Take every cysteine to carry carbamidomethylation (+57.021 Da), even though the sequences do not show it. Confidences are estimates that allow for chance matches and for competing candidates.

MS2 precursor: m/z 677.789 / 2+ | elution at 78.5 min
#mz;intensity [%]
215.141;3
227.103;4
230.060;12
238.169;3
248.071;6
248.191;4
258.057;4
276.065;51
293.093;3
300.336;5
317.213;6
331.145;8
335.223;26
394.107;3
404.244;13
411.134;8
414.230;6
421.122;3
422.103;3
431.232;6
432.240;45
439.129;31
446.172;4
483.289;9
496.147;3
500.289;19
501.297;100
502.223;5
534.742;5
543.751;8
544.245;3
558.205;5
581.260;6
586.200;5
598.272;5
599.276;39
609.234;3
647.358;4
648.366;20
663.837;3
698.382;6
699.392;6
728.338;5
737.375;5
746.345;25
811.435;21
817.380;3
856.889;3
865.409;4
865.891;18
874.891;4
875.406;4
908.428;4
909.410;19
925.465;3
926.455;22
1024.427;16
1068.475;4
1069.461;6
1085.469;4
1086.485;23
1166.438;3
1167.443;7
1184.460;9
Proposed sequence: GICDYFPS[+79.9663]PSK[+4.0251], 0.98
Modifications: phosphorylation on S8 and a SILAC label on K11
Calculated mass: 1353.5614 Da
Taxon: Homo sapiens
Fragment ions:
238.169: y2
248.071: int. CD-CO
276.065: int. CD
317.213: y3-H2O
331.145: b3
335.223: y3
404.244: y4-H3PO4
439.129: int. CDY
446.172: b4
501.297: y5-H3PO4
502.223: y4
543.751: y9-H3PO4++
581.260: y5-H2O
586.200: int. CDYF
599.276: y5
609.234: b5
648.366: y6-H3PO4
728.338: y6-H2O
746.345: y6
811.435: y7-H3PO4
909.410: y7
926.455: y8-H3PO4
1024.427: y8
1086.485: y9-H3PO4
1167.443: y9-NH3
1184.460: y9

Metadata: This sample is of Homo sapiens origin. Conditions of this sample: strain: Jurkat (CD22BBz CAR clone) co-incubated with NALM6; material: cells; time: 15 min co-incubation; extract: phosphopeptides (TiO2 and Fe-NTA enrichment); fraction: high pH fraction 11. Protease used: trypsin. Instrument = Q Exactive HF-X; fragmentation = HCD.